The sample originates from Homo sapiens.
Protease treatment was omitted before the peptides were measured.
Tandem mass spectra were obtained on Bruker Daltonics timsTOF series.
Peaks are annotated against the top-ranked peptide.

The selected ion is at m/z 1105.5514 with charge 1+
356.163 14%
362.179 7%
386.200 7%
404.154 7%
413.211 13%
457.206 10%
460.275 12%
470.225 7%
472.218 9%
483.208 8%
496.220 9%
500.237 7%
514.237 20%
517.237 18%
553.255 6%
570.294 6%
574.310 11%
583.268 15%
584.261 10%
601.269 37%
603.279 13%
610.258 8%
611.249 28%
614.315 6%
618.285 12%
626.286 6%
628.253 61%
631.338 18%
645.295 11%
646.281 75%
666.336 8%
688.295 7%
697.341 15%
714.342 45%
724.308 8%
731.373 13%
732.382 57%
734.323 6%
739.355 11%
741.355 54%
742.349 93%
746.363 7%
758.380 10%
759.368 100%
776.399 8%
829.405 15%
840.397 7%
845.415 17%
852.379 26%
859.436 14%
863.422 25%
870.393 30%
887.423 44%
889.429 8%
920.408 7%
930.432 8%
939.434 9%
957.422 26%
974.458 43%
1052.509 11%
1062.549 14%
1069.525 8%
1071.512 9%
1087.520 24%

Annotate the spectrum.
* 386.200 = TGNI internal
* 404.154 = MTGN internal
* 413.211 = GNIQ internal
* 460.275 = y_4
* 514.237 = b_5-H2O
* 574.310 = y_5
* 614.315 = y_6-NH3
* 618.285 = a_6
* 631.338 = y_6
* 646.281 = b_6
* 731.373 = a_7
* 732.382 = y_7
* 741.355 = b_7-H2O
* 742.349 = b_7-NH3
* 759.368 = b_7
* 845.415 = y_8-H2O
* 859.436 = a_8
* 863.422 = y_8
* 870.393 = b_8-NH3
* 887.423 = b_8
* 957.422 = b_9-NH3
* 974.458 = b_9

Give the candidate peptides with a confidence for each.
1. ELMTGNIQSL, probability 0.99

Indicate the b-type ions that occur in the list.
b6, b7, b8 and b9.

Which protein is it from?
Centromere protein Q (CENPQ, Q7L2Z9), residues 170 to 179.

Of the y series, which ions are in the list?
y4, y5, y6, y7 and y8.

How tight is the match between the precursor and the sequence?
The calculated m/z comes out at 1105.5558, for an error of -4.0 ppm.